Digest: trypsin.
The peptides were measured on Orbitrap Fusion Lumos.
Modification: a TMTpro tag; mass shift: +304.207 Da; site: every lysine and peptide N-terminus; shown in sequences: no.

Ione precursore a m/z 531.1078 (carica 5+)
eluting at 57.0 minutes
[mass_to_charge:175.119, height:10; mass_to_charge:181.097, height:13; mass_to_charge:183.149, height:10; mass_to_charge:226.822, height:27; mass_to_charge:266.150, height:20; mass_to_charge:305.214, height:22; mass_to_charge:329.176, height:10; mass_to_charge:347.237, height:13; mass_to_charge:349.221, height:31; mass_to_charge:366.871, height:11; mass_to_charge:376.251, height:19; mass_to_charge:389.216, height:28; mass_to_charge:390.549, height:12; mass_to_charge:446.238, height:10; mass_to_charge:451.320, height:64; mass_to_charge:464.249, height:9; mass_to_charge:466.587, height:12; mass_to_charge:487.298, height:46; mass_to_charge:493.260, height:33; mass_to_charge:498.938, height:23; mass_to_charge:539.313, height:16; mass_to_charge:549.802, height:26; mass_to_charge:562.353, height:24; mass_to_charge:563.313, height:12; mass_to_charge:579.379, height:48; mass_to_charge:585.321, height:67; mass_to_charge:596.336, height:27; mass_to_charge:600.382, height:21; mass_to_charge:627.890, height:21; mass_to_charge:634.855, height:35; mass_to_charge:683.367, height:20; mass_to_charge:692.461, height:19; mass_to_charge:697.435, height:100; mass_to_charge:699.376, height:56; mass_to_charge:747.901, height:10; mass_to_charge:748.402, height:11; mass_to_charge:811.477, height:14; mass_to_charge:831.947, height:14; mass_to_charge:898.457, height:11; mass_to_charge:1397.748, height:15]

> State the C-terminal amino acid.
That is lysine (K).

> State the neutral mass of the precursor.
Result 2650.503 Da; calc: (m/z − 1.00728) × 5.

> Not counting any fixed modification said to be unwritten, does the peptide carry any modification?
No modifications to list.

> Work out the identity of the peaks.
451.320 = y1; 579.379 = y2; 692.461 = y3; 627.890 = y9^2; 493.260 = b6^2; 329.176 = b6^3; 549.802 = b7^2; 366.871 = b7^3; 585.321 = b8^2; 390.549 = b8^3; 634.855 = b9^2; 1397.748 = b10; 699.376 = b10^2; 466.587 = b10^3; 747.901 = b11^2; 498.938 = b11^3; 831.947 = b13^2; 562.353 = y2-NH3; 266.150 = internal PPA; 464.249 = internal PPAPT; 305.214 = tag ion; 748.402 = b11^2 isotope

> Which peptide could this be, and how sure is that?
1. TGNRHDLAVEPPAPTVLQK | 99%

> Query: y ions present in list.
y1, y2, y3 and y9.

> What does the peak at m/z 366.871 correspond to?
The ion b7^3 gives the peak at m/z 366.871; it corresponds to the first 7 residues (TGNRHDL), charge 3+.